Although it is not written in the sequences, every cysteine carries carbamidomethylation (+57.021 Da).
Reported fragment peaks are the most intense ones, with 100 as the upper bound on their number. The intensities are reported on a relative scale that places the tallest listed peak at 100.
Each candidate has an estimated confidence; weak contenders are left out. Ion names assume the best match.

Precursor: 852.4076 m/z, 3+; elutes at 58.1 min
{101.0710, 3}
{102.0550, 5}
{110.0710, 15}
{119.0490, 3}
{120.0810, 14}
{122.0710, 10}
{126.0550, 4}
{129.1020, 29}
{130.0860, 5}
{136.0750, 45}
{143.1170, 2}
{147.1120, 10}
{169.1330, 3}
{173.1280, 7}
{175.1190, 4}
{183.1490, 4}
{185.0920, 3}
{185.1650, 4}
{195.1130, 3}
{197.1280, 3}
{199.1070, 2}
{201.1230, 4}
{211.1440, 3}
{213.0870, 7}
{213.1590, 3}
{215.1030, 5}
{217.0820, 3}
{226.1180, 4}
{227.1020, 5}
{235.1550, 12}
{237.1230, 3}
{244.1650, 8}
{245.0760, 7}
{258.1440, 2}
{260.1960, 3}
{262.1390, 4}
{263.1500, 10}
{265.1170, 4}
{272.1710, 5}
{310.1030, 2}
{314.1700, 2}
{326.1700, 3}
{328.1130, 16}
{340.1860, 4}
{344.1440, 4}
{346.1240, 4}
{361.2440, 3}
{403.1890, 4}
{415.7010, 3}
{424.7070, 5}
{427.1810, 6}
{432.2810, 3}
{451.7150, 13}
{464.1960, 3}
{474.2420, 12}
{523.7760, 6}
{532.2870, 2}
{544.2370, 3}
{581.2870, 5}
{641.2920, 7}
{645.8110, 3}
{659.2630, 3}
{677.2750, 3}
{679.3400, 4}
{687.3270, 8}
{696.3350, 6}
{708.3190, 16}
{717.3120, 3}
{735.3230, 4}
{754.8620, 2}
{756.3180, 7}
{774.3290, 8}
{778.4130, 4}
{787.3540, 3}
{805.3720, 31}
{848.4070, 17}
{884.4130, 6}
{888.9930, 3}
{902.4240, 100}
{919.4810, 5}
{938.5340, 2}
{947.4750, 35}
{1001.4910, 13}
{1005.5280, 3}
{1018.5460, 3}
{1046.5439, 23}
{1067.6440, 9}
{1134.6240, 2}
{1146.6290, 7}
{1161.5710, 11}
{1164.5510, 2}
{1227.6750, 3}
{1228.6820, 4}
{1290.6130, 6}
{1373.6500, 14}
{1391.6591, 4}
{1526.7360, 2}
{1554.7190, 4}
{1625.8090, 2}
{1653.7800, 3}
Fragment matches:
147.1120,y1 +K
262.1390,y2 +D
464.1960,y4 +SD
708.3190,y6 +PF
805.3720,y7 +P
403.1890,y7++
902.4240,y8 +P
451.7150,y8++
1001.4910,y9 +V
1164.5510,y10 +Y
735.3230,b6
848.4070,b7 +L
424.7070,b7++
947.4750,b8 +V
474.2420,b8++
1046.5439,b9 +V
523.7760,b9++
1161.5710,b10 +D
581.2870,b10++
1290.6130,b11 +E
645.8110,b11++
1391.6591,b12 +T
696.3350,b12++
1554.7190,b13 +Y
1653.7800,b14 +V
129.1020,y1-H2O
130.0860,y1-NH3
787.3540,y7-H2O
884.4130,y8-H2O
544.2370,b4-NH3
717.3120,b6-H2O
415.7010,b7-H2O++
1373.6500,b12-H2O
687.3270,b12-H2O++
919.4810,a8
1018.5460,a9
1526.7360,a13
169.1330,int. VP-CO
173.1280,int. SL-CO
185.1650,int. LV-CO
195.1130,int. PP
197.1280,int. VP
201.1230,int. SL
213.1590,int. LV
215.1030,int. VD
217.0820,int. DE-CO
237.1230,int. TY-CO
245.0760,int. DE
265.1170,int. TY
314.1700,int. VVD
328.1130,int. DET-H2O
344.1440,int. VDE
346.1240,int. DET
641.2920,int. PPPFSD
659.2630,int. PPFSDD
102.0550,immonium E
120.0810,immonium F
136.0750,immonium Y
Call: RPCFSSLVVDETYVPPPFSDDK (0.99)
Mods: only the fixed ones
Monoisotopic mass: 2554.2050 Da
Intensity explained: 75%
Bond coverage: 14 of 21
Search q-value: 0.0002
Measured neutral mass: 2554.201 Da
Residues whose order the peaks leave open: R1-S6, P17-F18, S19-D20

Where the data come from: Protease for the digest: trypsin. Note that the instrument was Q Exactive HF-X.